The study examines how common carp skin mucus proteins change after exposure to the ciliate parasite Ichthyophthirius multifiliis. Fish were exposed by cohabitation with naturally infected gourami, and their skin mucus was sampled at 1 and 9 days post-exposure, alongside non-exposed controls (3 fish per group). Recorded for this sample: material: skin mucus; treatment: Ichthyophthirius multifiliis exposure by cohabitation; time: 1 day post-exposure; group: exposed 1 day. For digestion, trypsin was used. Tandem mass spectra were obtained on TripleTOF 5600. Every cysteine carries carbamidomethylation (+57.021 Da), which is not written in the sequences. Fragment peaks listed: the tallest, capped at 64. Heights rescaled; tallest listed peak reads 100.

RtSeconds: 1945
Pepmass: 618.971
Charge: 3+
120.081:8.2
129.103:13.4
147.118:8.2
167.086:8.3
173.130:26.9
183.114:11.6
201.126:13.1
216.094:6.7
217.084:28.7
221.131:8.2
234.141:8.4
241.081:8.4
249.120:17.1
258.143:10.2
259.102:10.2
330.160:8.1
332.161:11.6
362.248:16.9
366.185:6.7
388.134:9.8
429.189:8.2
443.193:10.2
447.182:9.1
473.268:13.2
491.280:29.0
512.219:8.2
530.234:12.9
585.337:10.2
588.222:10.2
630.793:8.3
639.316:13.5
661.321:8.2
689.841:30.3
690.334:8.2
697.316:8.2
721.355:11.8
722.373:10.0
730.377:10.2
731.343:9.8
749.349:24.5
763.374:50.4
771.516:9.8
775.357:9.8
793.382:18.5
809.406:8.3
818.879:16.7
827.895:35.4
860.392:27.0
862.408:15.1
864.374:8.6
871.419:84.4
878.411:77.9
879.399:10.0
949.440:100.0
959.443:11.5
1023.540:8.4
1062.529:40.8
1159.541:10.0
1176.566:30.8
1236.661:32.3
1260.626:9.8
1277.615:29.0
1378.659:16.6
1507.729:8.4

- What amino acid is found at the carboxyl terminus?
  Lysine, written K.

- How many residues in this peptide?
  Number of residues: 16.

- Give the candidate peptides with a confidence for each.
  1. ISEFTTNLAEEEEKSK: 99%

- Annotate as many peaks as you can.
  234.141 = y2+ +SK; 491.280 = y4+ +EK; 878.411 = y7+ +EEE; 949.440 = y8+ +A; 1062.529 = y9+ +L; 1176.566 = y10+ +N; 1277.615 = y11+ +T; 639.316 = y11++; 1378.659 = y12+ +T; 689.841 = y12++; 763.374 = y13++ +F; 827.895 = y14++ +E; 871.419 = y15++ +S; 201.126 = b2+ +IS; 330.160 = b3+ +E; 793.382 = b7+; 129.103 = y1-H2O+; 473.268 = y4-H2O+; 731.343 = y6-H2O+; 366.185 = y6-H2O++; 860.392 = y7-H2O+; 1159.541 = y10-NH3+; 630.793 = y11-NH3++; 1507.729 = y13-H2O+; 818.879 = y14-H2O++; 862.408 = y15-H2O++; 183.114 = b2-H2O+; 661.321 = b6-H2O+; 775.357 = b7-H2O+; 173.130 = a2+; 217.084 = int SE; 258.143 = int EK; 388.134 = int EEE; 120.081 = Imm-F

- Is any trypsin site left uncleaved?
  1 missed, following K14.

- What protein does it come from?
  Myosin-9 (LOC109079138, A0A8C2L8W7), residues 1052 to 1067 (other genes whose proteins hold it: 39).

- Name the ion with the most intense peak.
  That's y8+ at m/z 949.440, in other words the last 8 residues (AEEEEKSK), charge 1+.